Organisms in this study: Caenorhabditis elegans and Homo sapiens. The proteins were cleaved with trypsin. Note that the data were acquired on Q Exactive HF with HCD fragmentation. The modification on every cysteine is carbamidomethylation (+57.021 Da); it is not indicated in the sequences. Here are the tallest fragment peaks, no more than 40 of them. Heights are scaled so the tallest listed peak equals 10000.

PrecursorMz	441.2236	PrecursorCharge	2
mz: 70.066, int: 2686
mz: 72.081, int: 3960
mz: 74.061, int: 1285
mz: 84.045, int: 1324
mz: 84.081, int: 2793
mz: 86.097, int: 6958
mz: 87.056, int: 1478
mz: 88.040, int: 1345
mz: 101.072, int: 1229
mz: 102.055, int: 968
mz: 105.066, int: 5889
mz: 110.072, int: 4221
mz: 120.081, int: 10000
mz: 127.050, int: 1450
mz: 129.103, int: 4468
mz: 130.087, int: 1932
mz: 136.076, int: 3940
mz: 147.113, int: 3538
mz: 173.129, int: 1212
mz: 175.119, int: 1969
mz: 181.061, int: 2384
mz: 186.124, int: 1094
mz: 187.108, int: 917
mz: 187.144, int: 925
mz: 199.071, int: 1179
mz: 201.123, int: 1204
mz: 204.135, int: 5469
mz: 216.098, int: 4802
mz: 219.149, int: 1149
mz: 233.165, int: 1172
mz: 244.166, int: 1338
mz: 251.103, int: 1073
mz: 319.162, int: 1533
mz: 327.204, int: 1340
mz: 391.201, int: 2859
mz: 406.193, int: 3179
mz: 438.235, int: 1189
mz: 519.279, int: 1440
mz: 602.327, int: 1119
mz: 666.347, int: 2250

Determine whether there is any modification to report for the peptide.
None.

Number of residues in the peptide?
Number of residues: 8.

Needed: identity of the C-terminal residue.
K (lysine).

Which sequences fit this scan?
SQFLSDGK
Confidence in the match: confident

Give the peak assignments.
84.045 is Q-NH3 immonium; 84.081 is K-NH3 immonium; 86.097 is L/I immonium; 88.040 is D immonium; 101.072 is Q immonium; 120.081 is F immonium; 129.103 is y1-H2O; 130.087 is y1-NH3; 147.113 is y1; 173.129 is internal-LS-CO; 186.124 is y2-H2O; 187.108 is y2-NH3; 199.071 is b2-NH3; 201.123 is internal-LS; 204.135 is y2; 216.098 is b2; 319.162 is y3; 406.193 is y4; 519.279 is y5; 666.347 is y6

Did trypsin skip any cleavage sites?
No, none.

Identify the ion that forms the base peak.
The identity of the m/z 120.081 peak is F immonium: the immonium ion of phenylalanine.

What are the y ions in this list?
y1, y2, y3, y4, y5 and y6.

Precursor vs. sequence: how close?
The computed m/z is 441.2218; the error is therefore +4.1 ppm.